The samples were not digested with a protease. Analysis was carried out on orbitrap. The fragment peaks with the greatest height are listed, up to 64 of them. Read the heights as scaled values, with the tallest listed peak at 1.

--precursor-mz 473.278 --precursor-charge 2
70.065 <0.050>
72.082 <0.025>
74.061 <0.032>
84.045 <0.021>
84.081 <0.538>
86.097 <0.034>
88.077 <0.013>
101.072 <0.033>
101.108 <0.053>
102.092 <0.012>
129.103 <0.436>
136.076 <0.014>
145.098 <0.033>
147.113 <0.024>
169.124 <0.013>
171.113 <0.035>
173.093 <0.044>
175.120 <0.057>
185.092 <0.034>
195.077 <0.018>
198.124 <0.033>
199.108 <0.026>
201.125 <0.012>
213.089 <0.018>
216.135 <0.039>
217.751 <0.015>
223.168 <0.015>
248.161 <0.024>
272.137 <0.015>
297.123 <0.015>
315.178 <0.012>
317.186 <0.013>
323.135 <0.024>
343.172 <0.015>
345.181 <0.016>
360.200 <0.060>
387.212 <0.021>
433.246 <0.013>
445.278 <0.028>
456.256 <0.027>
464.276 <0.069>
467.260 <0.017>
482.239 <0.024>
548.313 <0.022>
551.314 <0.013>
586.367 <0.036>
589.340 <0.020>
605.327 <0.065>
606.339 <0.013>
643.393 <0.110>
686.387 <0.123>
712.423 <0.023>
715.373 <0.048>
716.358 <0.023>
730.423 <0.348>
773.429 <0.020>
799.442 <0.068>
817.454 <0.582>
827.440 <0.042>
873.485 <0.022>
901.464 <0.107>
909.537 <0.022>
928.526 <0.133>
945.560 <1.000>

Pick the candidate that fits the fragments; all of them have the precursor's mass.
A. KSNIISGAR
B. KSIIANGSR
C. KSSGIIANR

Selected: C, KSSGIIANR. Per candidate, the matched b and y ions number 4 for A, 4 for B and 6 for C.

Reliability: confident
Peak assignments: imm(K-NH3) = 84.081; imm(L/I) = 86.097; a1 = 101.108; y1 = 175.120; b2-H2O = 198.124; b2-NH3 = 199.108; b2 = 216.135; y2-NH3 = 272.137; y3-NH3 = 343.172; int. SSGI = 345.181; y3 = 360.200; y4-NH3 = 456.256; p-H2O(2+) = 464.276; y6 = 643.393; y7 = 730.423; y8-H2O = 799.442; y8 = 817.454